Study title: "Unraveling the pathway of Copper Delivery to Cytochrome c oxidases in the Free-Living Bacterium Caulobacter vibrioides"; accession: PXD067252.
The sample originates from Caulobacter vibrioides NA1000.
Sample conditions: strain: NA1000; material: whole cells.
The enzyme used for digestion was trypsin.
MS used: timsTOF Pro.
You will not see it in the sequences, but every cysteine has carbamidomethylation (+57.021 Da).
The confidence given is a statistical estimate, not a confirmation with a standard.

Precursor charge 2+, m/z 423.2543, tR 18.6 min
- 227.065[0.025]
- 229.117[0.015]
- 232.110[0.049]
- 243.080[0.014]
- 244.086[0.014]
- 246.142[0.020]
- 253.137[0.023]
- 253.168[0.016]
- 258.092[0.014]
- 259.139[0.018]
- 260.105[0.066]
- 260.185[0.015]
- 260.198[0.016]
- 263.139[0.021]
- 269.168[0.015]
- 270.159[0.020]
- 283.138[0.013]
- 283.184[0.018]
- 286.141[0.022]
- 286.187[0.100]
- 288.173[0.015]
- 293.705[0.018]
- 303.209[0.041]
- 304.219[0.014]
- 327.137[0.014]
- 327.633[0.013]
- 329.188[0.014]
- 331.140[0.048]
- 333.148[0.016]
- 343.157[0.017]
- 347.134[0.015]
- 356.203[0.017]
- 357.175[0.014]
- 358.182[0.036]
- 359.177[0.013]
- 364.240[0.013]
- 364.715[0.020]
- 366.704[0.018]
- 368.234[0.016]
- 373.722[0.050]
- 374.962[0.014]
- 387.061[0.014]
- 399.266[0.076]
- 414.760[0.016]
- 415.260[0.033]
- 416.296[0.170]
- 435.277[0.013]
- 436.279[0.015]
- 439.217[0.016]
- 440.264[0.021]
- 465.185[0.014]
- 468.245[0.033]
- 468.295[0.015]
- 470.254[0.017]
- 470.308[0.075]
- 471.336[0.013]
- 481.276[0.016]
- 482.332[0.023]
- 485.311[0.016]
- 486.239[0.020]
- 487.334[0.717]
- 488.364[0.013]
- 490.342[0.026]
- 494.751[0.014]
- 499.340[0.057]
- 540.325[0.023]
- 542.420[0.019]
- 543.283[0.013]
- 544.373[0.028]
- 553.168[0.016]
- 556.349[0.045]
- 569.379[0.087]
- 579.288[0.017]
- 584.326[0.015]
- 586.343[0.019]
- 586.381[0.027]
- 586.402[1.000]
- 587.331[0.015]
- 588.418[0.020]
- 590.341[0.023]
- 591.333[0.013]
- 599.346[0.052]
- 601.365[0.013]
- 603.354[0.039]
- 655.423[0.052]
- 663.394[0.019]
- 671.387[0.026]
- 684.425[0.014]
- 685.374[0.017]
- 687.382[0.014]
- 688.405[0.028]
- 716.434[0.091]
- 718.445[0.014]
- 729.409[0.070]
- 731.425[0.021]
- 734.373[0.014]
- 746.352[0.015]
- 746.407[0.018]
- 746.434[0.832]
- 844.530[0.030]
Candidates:
1. VCVALKR: 99%
Mods: only the fixed ones
Calculated mass: 844.4953 Da
Intensity explained: 67%
Bonds covered: 6 of 6
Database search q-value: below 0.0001
Order not fixed by the main ion series: none
Marked peaks: 303.209 (y2), 416.296 (y3), 487.334 (y4), 586.402 (y5), 293.705 (y5(2+)), 746.434 (y6), 373.722 (y6(2+)), 260.105 (b2), 359.177 (b3), 671.387 (b6), 286.187 (y2-17), 399.266 (y3-17), 470.308 (y4-17), 569.379 (y5-17), 729.409 (y6-17), 232.110 (a2), 331.140 (int CVA)